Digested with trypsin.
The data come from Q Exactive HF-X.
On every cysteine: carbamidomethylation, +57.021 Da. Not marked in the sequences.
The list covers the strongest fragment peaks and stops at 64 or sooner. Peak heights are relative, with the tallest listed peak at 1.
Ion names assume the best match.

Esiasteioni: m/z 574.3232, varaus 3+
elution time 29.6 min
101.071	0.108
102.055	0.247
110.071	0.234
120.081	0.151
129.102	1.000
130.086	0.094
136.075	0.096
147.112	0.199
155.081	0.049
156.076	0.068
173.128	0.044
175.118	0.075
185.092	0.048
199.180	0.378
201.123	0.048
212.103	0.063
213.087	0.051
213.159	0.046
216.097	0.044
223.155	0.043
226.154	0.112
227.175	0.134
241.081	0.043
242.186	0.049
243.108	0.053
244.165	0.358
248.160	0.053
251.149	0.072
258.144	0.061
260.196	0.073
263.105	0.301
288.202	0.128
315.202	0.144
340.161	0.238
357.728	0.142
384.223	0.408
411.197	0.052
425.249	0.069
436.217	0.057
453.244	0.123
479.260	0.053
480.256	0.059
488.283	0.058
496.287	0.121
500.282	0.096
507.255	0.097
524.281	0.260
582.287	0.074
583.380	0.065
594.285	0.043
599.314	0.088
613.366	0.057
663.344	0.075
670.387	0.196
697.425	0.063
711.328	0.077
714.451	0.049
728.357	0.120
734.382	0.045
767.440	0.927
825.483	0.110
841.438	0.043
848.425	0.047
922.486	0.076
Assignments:
  147.11 y1 +K
  244.17 y2 +P
  315.20 y3 +A
  613.37 y6 +GQI
  670.39 y7 +G
  767.44 y8 +P
  384.22 y8++
  227.18 b2 +LL
  583.38 b5 +KLD
  697.43 b6 +N
  825.48 b7 +Q
  129.10 y1-H2O
  130.09 y1-NH3
  226.15 y2-H2O
  199.18 a2
  212.10 int PGG
  243.11 int GGQ
  340.16 int PGGQ
  453.24 int PGGQI
  524.28 int PGGQIA
  101.07 immonium Q
  102.06 immonium E
Proposed peptides:
1. LLKLDNQEPGGQIAPK (99%)
Mods: none | Formula: C76H129N21O24 | Monoisotopic mass: 1719.9519 Da | Error: -2.4 ppm | Matched intensity: 62% | Order not fixed by the main ion series: K3-D5, G11-I13